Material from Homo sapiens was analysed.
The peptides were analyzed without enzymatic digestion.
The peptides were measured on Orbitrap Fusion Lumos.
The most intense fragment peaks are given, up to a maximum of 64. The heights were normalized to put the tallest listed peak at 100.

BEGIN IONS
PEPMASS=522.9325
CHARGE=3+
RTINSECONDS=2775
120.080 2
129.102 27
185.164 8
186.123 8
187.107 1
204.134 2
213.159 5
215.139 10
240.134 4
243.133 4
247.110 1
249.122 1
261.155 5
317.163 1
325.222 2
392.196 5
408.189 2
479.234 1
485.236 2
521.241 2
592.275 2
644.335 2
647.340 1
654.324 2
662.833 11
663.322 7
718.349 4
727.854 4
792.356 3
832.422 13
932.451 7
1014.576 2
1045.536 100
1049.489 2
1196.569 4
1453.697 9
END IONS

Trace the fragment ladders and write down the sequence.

The precursor appears at m/z 522.9325 with charge 3+; its neutral mass is 1565.776 Da.

Take water plus a proton (19.018) as the start and read the y series from the C-terminus:
y2 204.134: +185.116 = a gap that could be G + K
y3 261.155: +57.021 = G
y4 392.196: +131.041 = M
y5 521.241: +129.045 = E
y6 592.275: +71.034 = A
y8 792.356: +200.081 = a gap that could be A + E, or C + P
y10 1049.489: +257.133 = a gap that could be A + W, or E + K, or R + T
y11 1196.569: +147.080 = F
y13 1453.697: +257.128 = a gap that could be A + W, or E + K
Final y -> MH+: 113.09 = L/I

b series from the N-terminal end, starting value H+ (1.007):
b2 243.133: +242.126 = a gap that could be E + L/I, or K + N
b ion 647.340: +404.207 = an unresolved gap

The complement of y 1453.697 lies 129.04 from b 243.133: E
The complement of y 1196.569 lies 128.09 from b 243.133: K
The complement of y 1049.489 lies 129.04 from b 647.340: E
The complement of y 792.356 lies 128.09 from b 647.340: K

Sequence with mass gaps: LEKFEK[200.081 Da]AEMG[185.116 Da]. I and L are not distinguished.

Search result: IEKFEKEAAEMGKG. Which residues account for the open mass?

200.081 Da is EA, whose residues add up to 200.080.
185.116 Da is KG, whose residues add up to 185.116.
Whole peptide: calculated 1565.776 Da, measured 1565.776.

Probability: 99%
Interpreted peaks:
- 120.080: imm(F)
- 186.123: y2-H2O
- 187.107: y2-NH3
- 204.134: y2
- 215.139: a2
- 243.133: b2
- 261.155: y3
- 317.163: internal MGK
- 392.196: y4
- 485.236: y13^3
- 521.241: y5
- 592.275: y6
- 647.340: b5
- 654.324: y12-NH3^2
- 662.833: y12^2
- 718.349: y13-H2O^2
- 792.356: y8
- 1049.489: y10
- 1196.569: y11
- 1453.697: y13